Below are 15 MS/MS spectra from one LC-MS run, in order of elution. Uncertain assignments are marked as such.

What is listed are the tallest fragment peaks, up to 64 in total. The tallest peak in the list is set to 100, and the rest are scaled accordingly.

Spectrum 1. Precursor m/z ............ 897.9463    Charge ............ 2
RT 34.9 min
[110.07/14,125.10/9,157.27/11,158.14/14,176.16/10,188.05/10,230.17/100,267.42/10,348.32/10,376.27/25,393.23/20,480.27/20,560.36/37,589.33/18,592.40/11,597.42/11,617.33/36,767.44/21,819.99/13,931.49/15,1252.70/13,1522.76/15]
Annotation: H immonium at 110.07 | tag ion at 230.17 | y1 at 376.27 | b1 at 393.23 | b2 at 480.27 | y3 at 560.36 | a3 at 589.33 | b3 at 617.33 | b6 at 931.49
Suggested sequence: (+229.16)-YSHVSQHS(+79.97)PSK(+229.16)
Assignment confidence: very likely, 95%

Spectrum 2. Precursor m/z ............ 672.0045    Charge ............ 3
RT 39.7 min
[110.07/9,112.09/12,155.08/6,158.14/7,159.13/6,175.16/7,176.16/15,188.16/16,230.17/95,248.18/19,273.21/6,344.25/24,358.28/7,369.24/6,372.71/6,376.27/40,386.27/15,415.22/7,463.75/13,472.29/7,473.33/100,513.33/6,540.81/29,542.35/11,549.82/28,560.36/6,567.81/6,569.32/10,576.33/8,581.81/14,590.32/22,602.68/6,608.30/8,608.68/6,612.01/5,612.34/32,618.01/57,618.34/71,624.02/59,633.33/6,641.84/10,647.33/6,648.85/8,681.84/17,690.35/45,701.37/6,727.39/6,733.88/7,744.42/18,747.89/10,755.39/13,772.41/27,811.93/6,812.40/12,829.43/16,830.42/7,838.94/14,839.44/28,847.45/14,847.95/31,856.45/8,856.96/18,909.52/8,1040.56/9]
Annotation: R-NH3 immonium at 112.09 | tag ion at 230.17 | a1 at 358.28 | y1 at 376.27 | b1 at 386.27 | y2 at 473.33 | y8-H2O^2 at 540.81 | y3-H2O at 542.35 | y8^2 at 549.82 | y3 at 560.36 | y10-H3PO4^2 at 648.85
Suggested sequence: (+229.16)-RM(+15.99)SS(+79.97)EGPPRMSPK(+229.16)
Assignment confidence: likely, 65%
Other contenders: (+229.16)-RM(+15.99)S(+79.97)SEGPPRMSPK(+229.16) [long shot, 25%]; (+229.16)-RM(+15.99)SSEGPPRMS(+79.97)PK(+229.16) [long shot, 5%]
Positional isomers that this scan does not fully resolve.

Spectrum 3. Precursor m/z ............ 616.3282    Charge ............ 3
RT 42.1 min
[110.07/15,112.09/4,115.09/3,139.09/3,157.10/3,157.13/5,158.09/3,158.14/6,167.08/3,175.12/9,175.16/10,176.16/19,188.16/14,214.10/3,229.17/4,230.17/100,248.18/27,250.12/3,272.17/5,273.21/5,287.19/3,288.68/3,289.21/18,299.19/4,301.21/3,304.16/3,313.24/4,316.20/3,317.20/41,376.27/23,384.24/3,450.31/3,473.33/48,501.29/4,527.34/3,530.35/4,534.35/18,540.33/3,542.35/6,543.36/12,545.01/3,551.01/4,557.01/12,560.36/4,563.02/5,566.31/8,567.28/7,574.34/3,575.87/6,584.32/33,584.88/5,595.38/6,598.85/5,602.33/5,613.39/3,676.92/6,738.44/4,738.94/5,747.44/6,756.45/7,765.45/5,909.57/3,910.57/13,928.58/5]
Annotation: tag ion at 230.17 | a1 at 289.21 | b1 at 317.20 | y1 at 376.27 | y4-H3PO4^2 at 450.31 | y2 at 473.33 | b3 at 501.29 | y6-H3PO4^2 at 534.35 | y3-H3PO4 at 542.35 | y6-H2O^2 at 574.34 | b4-H3PO4 at 584.32
Suggested sequence: (+229.16)-SPST(+79.97)PAK(+229.16)S(+79.97)PK(+229.16)
Assignment confidence: very likely, 85%
Other contenders: (+229.16)-SPS(+79.97)TPAK(+229.16)S(+79.97)PK(+229.16) [long shot, 10%]
Positional isomers that this scan does not fully resolve.

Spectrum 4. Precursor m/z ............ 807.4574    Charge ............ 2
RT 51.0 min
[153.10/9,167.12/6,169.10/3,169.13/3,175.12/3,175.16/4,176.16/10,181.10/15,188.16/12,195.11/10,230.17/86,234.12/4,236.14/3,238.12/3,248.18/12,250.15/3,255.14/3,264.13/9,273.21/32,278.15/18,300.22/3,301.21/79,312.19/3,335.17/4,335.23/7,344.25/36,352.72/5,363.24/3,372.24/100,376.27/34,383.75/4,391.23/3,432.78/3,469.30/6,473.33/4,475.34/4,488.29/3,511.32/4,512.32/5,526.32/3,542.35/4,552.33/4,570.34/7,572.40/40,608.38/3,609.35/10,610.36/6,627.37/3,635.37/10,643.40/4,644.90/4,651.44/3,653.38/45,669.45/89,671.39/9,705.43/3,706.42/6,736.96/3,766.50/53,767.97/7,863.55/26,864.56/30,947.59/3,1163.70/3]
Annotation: int PP-CO at 167.12 | int AP at 169.10 | int PP at 195.11 | tag ion at 230.17 | a1 at 273.21 | b1 at 301.21 | a2 at 344.25 | b2 at 372.24 | y1 at 376.27 | y5^2 at 383.75 | int PPPV at 391.23 | b3 at 469.30 | y2 at 475.34 | int PPPPV at 488.29 | a4 at 542.35 | b4-H2O at 552.33 | b4 at 570.34 | y3 at 572.40 | y4-H2O at 651.44 | b5-H3PO4 at 653.38 | y4 at 669.45 | y5 at 766.50 | y6 at 863.55
Suggested sequence: (+229.16)-AAPTT(+79.97)PPPPVK(+229.16)
Assignment confidence: near certain, 98%

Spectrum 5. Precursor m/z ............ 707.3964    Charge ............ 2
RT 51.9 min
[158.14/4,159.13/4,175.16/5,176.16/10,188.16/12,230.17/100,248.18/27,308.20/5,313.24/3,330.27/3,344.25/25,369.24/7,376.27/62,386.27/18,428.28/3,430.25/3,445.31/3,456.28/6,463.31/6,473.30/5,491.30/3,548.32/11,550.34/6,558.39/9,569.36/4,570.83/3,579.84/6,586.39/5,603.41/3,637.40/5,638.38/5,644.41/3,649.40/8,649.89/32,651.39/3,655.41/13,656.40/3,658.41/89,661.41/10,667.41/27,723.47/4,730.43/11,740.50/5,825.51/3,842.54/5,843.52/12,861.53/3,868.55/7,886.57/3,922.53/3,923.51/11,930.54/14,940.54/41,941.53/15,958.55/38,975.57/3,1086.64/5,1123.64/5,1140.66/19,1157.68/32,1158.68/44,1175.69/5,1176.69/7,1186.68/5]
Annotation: tag ion at 230.17 | y1 at 376.27 | b1 at 386.27 | a2 at 445.31 | b2-NH3 at 456.28 | b2 at 473.30 | y2 at 491.30 | y3 at 548.32 | a3 at 558.39 | b3-NH3 at 569.36 | b3 at 586.39 | b4-H3PO4 at 655.41 | precursor-H3PO4^2 at 658.41 | y4 at 661.41 | y5-H3PO4 at 730.43 | b6-H3PO4 at 825.51 | y6-H3PO4 at 843.52 | y7-H3PO4 at 930.54 | b7-H3PO4 at 940.54
Suggested sequence: (+229.16)-RSLS(+79.97)LGDK(+229.16)
Assignment confidence: near certain, 99%

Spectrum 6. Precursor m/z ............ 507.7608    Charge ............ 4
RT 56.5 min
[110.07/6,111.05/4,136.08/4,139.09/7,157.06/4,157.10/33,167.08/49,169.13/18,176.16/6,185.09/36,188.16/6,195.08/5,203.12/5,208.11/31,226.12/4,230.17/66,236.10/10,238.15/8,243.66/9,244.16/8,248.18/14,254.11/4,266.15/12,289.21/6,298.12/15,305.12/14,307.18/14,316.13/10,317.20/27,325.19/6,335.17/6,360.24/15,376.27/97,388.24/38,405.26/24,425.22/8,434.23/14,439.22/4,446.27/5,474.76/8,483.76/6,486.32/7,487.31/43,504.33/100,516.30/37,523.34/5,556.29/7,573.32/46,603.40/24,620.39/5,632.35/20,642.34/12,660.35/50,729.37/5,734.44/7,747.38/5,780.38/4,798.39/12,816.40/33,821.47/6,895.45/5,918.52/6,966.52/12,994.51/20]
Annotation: int PS-CO at 157.10 | int PS-H2O at 167.08 | int PS at 185.09 | tag ion at 230.17 | y2-NH3^2 at 244.16 | a1 at 289.21 | int PSM-H2O at 298.12 | int PSM at 316.13 | b1 at 317.20 | a2 at 360.24 | y1 at 376.27 | b2 at 388.24 | y2-H2O at 486.32 | y2-NH3 at 487.31 | y2 at 504.33 | b3 at 516.30 | b4-NH3 at 556.29 | b4 at 573.32 | y3 at 603.40 | a5 at 632.35 | b5-H2O at 642.34 | b5 at 660.35 | b6-H2O at 729.37 | y4 at 734.44 | b6 at 747.38 | b7-H3PO4 at 816.40 | y5 at 821.47 | y6 at 918.52
Suggested sequence: (+229.16)-SAQGSSS(+79.97)PVPSMVQK(+229.16)
Assignment confidence: very likely, 95%

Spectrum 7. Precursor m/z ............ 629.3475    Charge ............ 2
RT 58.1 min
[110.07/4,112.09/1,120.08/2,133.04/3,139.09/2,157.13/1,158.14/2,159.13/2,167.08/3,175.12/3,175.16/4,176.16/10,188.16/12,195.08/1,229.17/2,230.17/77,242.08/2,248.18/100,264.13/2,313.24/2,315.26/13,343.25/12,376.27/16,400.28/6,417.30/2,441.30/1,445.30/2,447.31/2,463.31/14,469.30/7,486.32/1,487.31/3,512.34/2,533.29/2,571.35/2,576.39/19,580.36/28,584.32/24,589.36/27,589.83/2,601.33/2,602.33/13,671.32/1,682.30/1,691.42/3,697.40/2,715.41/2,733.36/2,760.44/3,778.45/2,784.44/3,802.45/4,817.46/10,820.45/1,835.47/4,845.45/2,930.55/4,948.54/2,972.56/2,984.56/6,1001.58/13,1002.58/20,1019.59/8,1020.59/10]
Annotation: tag ion at 230.17 | a1 at 315.26 | b1 at 343.25 | y1 at 376.27 | b2 at 400.28 | y2-H2O at 445.30 | y2 at 463.31 | b3-H3PO4 at 469.30 | y3 at 576.39 | precursor-H3PO4^2 at 580.36 | b4-H3PO4 at 584.32 | b4 at 682.30 | y4 at 691.42 | b5-H3PO4 at 697.40 | y5-H3PO4 at 760.44 | b6-H3PO4 at 784.44 | y6-H3PO4 at 817.46
Suggested sequence: (+229.16)-LGS(+79.97)DISK(+229.16)
Assignment confidence: near certain, 99%

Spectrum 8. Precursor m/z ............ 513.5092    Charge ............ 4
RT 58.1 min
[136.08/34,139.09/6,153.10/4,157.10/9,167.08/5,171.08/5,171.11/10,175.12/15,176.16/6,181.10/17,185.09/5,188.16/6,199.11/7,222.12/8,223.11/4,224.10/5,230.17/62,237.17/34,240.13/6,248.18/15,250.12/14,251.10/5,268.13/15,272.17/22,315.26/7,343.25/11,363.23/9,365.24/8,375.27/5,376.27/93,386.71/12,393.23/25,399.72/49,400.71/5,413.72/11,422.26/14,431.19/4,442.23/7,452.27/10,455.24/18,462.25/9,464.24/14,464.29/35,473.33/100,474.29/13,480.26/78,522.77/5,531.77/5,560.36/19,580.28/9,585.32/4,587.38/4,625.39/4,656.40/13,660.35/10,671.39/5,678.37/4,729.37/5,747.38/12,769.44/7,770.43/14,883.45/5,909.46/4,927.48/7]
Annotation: Y immonium at 136.08 | int SP-CO at 157.10 | int SP-H2O at 167.08 | int PT-CO at 171.11 | int PT-H2O at 181.10 | int SP at 185.09 | int PT at 199.11 | int YS-CO at 223.11 | tag ion at 230.17 | y2^2 at 237.17 | int YS at 251.10 | y3-NH3^2 at 272.17 | a1 at 365.24 | y1 at 376.27 | b1 at 393.23 | a2 at 452.27 | b2-H2O at 462.25 | y2 at 473.33 | b2 at 480.26 | y3 at 560.36 | b4-H2O at 660.35 | b4 at 678.37 | b5-H3PO4 at 747.38
Suggested sequence: (+229.16)-YSPTS(+79.97)PTYSPTSPK(+229.16)
Assignment confidence: toss-up, 50%
Other contenders: (+229.16)-YSPTSPTYS(+79.97)PTSPK(+229.16) [long shot, 30%]; (+229.16)-YSPTSPT(+79.97)YSPTSPK(+229.16) [long shot, 5%]; (+229.16)-YSPTSPTYSPT(+79.97)SPK(+229.16) [long shot, 5%]
Positional isomers that this scan does not fully resolve.

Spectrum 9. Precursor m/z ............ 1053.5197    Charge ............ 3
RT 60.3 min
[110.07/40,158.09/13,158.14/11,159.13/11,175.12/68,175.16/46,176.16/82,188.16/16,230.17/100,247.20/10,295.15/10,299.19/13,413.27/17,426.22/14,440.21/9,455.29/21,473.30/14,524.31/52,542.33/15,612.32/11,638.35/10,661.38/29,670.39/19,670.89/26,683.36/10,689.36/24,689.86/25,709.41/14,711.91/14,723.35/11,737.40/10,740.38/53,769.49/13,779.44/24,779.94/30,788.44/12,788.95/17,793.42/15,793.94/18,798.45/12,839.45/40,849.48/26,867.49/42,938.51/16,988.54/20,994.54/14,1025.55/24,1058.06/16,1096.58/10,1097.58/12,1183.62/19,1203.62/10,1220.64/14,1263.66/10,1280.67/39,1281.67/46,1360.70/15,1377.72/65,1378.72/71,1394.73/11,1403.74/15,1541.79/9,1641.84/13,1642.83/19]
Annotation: H immonium at 110.07 | y1-NH3 at 158.09 | y1 at 175.12 | tag ion at 230.17 | y2-NH3 at 295.15 | y4 at 426.22 | int PPSAS at 440.21 | b2-H3PO4 at 455.29 | b3-H3PO4 at 542.33 | y6 at 612.32 | b8-H3PO4^2 at 670.39 | b8-H3PO4^2 isotope at 670.89 | y7 at 683.36 | y15^2 at 689.36 | y15^2 isotope at 689.86 | y8-NH3 at 723.35 | y8 at 740.38 | int PLDK(+229.16)D at 798.45 | y9 at 839.45 | b6-H3PO4 at 867.49 | y10 at 938.51 | y11 at 1025.55 | y12 at 1096.58 | y12 isotope at 1097.58 | y13 at 1183.62 | y14 at 1280.67 | y14 isotope at 1281.67 | y15-NH3 at 1360.70 | y15 at 1377.72 | y15 isotope at 1378.72
Suggested sequence: (+229.16)-S(+79.97)RSPLDK(+229.16)DT(+79.97)YPPSASVVGASVGGHR
Assignment confidence: toss-up, 40%
Other contenders: (+229.16)-SRS(+79.97)PLDK(+229.16)DT(+79.97)YPPSASVVGASVGGHR [long shot, 20%]; (+229.16)-S(+79.97)RSPLDK(+229.16)DTY(+79.97)PPSASVVGASVGGHR [long shot, 20%]; (+229.16)-SRS(+79.97)PLDK(+229.16)DTY(+79.97)PPSASVVGASVGGHR [long shot, 15%]
Positional isomers that this scan does not fully resolve.

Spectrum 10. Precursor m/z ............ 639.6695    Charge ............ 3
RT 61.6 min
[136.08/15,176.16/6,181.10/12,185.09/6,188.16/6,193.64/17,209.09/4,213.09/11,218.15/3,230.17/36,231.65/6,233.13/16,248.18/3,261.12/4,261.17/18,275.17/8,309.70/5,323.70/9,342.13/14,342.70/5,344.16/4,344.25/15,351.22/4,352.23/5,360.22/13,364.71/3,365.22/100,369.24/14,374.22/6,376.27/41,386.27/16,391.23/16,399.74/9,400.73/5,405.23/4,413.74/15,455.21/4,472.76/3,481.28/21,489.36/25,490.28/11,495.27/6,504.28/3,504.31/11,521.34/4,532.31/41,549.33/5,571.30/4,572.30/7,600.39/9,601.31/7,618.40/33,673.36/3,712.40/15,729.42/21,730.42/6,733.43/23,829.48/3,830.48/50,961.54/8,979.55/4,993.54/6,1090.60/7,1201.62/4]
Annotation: Y immonium at 136.08 | int PD-CO at 185.09 | b1^2 at 193.64 | int PD at 213.09 | tag ion at 230.17 | int YP-CO at 233.13 | int YP at 261.12 | b2^2 at 275.17 | b3^2 at 323.70 | int PDE at 342.13 | b4-H3PO4^2 at 365.22 | y1 at 376.27 | b1 at 386.27 | b5-H3PO4^2 at 413.74 | int PDEL at 455.21 | y2 at 489.36 | b6-H3PO4^2 at 495.27 | a2 at 521.34 | b2-NH3 at 532.31 | b2 at 549.33 | y3-H2O at 600.39 | b8-H3PO4^2 at 601.31 | y3 at 618.40 | b4-H3PO4 at 729.42 | y4 at 733.43 | y5 at 830.48 | y6 at 993.54 | y7 at 1090.60 | b8-H3PO4 at 1201.62
Suggested sequence: (+229.16)-RYPT(+79.97)PYPDELK(+229.16)
Assignment confidence: near certain, 99%

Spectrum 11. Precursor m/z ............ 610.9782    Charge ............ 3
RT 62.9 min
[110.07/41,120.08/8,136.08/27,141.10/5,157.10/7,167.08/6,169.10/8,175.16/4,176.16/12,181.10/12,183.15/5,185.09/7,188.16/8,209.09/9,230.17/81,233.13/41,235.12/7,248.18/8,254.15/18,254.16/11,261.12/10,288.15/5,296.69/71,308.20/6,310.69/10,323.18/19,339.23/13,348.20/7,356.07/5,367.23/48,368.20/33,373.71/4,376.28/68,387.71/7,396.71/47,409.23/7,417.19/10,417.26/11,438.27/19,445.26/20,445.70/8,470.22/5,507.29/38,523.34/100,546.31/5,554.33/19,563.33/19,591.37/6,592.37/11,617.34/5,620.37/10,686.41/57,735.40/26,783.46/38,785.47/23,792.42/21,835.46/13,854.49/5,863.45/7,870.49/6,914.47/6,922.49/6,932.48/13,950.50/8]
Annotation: H immonium at 110.07 | F immonium at 120.08 | Y immonium at 136.08 | int SP-CO at 157.10 | int SP-H2O at 167.08 | int SP at 185.09 | tag ion at 230.17 | int PY-CO at 233.13 | b3-H3PO4^2 at 254.15 | int PY at 261.12 | b4-H3PO4^2 at 310.69 | a1 at 339.23 | b1 at 367.23 | b5-H3PO4^2 at 368.20 | y1 at 376.28 | b6-H3PO4^2 at 396.71 | b5^2 at 417.19 | b2 at 438.27 | b6^2 at 445.70 | b3-H3PO4 at 507.29 | y2 at 523.34 | b4-H3PO4 at 620.37 | y3 at 686.41 | b5-H3PO4 at 735.40 | y4 at 783.46 | b6-H3PO4 at 792.42 | b7-H3PO4 at 863.45 | y5 at 870.49
Suggested sequence: (+229.16)-HAS(+79.97)LDGASPYFK(+229.16)
Assignment confidence: near certain, 99%

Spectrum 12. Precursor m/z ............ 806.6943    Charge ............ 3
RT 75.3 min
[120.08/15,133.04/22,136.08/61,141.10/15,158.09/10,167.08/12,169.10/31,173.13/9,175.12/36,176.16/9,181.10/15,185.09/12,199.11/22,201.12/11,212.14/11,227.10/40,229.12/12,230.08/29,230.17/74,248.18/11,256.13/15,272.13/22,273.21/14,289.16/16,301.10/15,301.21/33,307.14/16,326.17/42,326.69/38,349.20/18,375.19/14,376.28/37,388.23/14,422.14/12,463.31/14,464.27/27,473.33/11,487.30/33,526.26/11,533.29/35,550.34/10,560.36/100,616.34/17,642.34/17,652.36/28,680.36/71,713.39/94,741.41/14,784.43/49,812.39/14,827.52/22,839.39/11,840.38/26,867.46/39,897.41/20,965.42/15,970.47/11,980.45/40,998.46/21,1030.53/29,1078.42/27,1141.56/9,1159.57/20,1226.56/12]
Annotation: F immonium at 120.08 | C(cam) immonium at 133.04 | Y immonium at 136.08 | int AP-CO at 141.10 | y1-NH3 at 158.09 | int AP at 169.10 | int TV-CO at 173.13 | y1 at 175.12 | int PE-CO at 199.11 | int TV at 201.12 | int PE at 227.10 | int VE at 229.12 | tag ion at 230.17 | y2-NH3 at 272.13 | a1 at 273.21 | y2 at 289.16 | b1 at 301.21 | int PEV at 326.17 | y3 at 388.23 | b2 at 464.27 | y4 at 487.30 | b3-H3PO4 at 533.29 | y5 at 616.34 | b4-H3PO4 at 680.36 | y6 at 713.39 | y7 at 784.43 | b5-H3PO4 at 840.38 | y8-CH4SO at 867.46 | b6-H3PO4 at 897.41 | b7-H3PO4 at 998.46 | y9-CH4SO at 1030.53 | b7-H2O at 1078.42 | y10-CH4SO at 1159.57 | b9-H3PO4 at 1226.56
Suggested sequence: (+229.16)-AYS(+79.97)FC(+57.02)GTVEYM(+15.99)APEVVNR
Assignment confidence: near certain, 99%

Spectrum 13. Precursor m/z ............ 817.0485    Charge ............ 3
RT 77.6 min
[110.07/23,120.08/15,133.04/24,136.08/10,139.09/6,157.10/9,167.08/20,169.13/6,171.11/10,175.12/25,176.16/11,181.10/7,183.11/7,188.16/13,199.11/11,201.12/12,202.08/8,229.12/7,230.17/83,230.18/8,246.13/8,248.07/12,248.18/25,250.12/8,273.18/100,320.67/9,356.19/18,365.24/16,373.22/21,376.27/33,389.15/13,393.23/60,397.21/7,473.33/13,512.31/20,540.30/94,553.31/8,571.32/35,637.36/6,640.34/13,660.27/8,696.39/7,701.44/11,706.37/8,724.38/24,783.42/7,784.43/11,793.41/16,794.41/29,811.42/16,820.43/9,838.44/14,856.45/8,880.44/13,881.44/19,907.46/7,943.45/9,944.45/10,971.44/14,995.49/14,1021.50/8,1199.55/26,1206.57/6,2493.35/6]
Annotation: F immonium at 120.08 | C(cam) immonium at 133.04 | Y immonium at 136.08 | int PT-CO at 171.11 | y1 at 175.12 | int PT-H2O at 181.10 | int PT at 199.11 | int LD-CO at 201.12 | int NS at 202.08 | int LD at 229.12 | tag ion at 230.17 | int SC(+57.02) at 248.07 | y6-H3PO4^2 at 320.67 | y3-NH3 at 356.19 | a1 at 365.24 | y3 at 373.22 | int C(+57.02)LD at 389.15 | b1 at 393.23 | a2 at 512.31 | b2 at 540.30 | y5-H2O at 553.31 | y5 at 571.32 | b3 at 637.36 | y6-H3PO4 at 640.34 | a4 at 696.39 | b4-H2O at 706.37 | b4 at 724.38 | a5 at 783.42 | b5-H2O at 793.41 | b5 at 811.42 | y8-H3PO4 at 838.44 | a6 at 943.45 | a6 isotope at 944.45 | b6 at 971.44 | b8 at 1199.55
Suggested sequence: (+229.16)-YFPSSC(+57.02)LDLNSPTS(+79.97)PTPTR
Assignment confidence: likely, 80%
Other contenders: (+229.16)-YFPSSC(+57.02)LDLNS(+79.97)PTSPTPTR [long shot, 20%]
Positional isomers that this scan does not fully resolve.

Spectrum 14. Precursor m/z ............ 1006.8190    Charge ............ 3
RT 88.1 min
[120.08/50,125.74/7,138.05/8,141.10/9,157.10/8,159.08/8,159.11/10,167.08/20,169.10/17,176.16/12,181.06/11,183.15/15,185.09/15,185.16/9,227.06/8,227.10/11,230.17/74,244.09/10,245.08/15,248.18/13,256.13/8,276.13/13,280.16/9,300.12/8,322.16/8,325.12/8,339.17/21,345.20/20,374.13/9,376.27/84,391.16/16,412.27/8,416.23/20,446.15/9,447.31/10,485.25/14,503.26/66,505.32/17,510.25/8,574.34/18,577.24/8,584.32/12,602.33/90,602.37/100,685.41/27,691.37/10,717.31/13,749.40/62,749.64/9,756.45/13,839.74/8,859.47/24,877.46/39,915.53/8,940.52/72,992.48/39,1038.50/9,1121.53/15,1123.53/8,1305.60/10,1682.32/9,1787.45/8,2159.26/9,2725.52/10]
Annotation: F immonium at 120.08 | int PS-CO at 157.10 | int AS at 159.08 | int PS-H2O at 167.08 | int PS at 185.09 | int DE-H2O at 227.06 | int PE at 227.10 | tag ion at 230.17 | int QD at 244.09 | int DE at 245.08 | int PSA at 256.13 | int FQ at 276.13 | b1 at 345.20 | y1 at 376.27 | int FQD at 391.16 | b2 at 416.23 | int DESN at 446.15 | b3-H2O at 485.25 | b3 at 503.26 | y2 at 505.32 | a4 at 574.34 | b4-H2O at 584.32 | b4 at 602.33 | y3 at 602.37 | y4-H3PO4 at 685.41 | b5 at 749.40 | y5-H3PO4 at 756.45 | b6 at 877.46 | y7-H3PO4 at 940.52 | b7 at 992.48 | y7 at 1038.50 | b8 at 1121.53
Suggested sequence: (+229.16)-DASVFQDESNMSVLDIPSAT(+79.97)PEK(+229.16)
Assignment confidence: near certain, 99%

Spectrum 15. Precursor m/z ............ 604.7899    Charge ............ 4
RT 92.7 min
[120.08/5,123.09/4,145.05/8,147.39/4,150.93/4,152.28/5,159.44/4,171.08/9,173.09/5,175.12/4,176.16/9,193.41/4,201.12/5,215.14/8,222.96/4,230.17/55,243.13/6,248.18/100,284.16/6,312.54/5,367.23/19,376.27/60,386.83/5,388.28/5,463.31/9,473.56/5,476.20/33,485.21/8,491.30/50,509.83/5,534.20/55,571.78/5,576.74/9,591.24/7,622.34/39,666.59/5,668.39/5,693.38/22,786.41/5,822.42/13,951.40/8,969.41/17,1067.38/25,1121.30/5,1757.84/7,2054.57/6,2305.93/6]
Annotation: int SL at 201.12 | int IT at 215.14 | tag ion at 230.17 | int IE at 243.13 | b1 at 367.23 | y1 at 376.27 | b7-H3PO4^2 at 485.21 | y2 at 491.30 | b7^2 at 534.20 | y3 at 622.34 | y4 at 693.38 | y5 at 822.42 | b7-H3PO4 at 969.41 | b7 at 1067.38
Suggested sequence: (+229.16)-HSS(+79.97)EDSDITSLIEAMDK(+229.16)
Assignment confidence: toss-up, 45%
Other contenders: (+229.16)-HS(+79.97)SEDSDITSLIEAMDK(+229.16) [long shot, 30%]; (+229.16)-HSSEDS(+79.97)DITSLIEAMDK(+229.16) [long shot, 15%]
Positional isomers that this scan does not fully resolve.

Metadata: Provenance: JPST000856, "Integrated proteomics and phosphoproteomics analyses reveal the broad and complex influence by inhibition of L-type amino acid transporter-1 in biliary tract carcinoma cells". The sample comes from Homo sapiens. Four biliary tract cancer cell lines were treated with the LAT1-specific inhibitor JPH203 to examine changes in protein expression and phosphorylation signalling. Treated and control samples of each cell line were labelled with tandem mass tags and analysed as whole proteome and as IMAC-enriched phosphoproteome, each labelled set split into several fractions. Enzymatic digestion was performed using trypsin. The instrument in this experiment was Q Exactive.